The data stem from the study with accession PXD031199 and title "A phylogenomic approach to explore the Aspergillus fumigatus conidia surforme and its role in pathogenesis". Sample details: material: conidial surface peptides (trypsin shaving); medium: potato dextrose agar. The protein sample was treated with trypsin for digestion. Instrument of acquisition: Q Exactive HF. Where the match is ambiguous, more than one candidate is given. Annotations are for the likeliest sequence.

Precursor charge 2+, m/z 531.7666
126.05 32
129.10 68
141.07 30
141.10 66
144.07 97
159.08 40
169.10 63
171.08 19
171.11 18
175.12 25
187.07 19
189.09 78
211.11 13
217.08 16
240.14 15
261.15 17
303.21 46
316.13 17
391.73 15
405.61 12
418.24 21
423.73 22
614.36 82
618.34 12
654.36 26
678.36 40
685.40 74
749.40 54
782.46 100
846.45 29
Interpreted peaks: 782.46: y7-CH4SO, 614.36: y5-CH4SO, 189.09: a2, 685.40: y6-CH4SO, 129.10: y1-H2O, 749.40: y6, 303.21: y2, 678.36: y5, 846.45: y7, 423.73: y7 2+, 418.24: y3, 316.13: internal PAM(ox), 217.08: b2, 391.73: y7-CH4SO 2+
Sequence: DTPAM(ox)IDRK
Est. probability: 0.99
Molecular formula: C43H75N13O16S
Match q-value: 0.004
Precursor neutral mass: 1061.519 Da
Termini: one end was not made by the enzyme
Residues the ladder does not order: D1-T2, M5-I6, R8-K9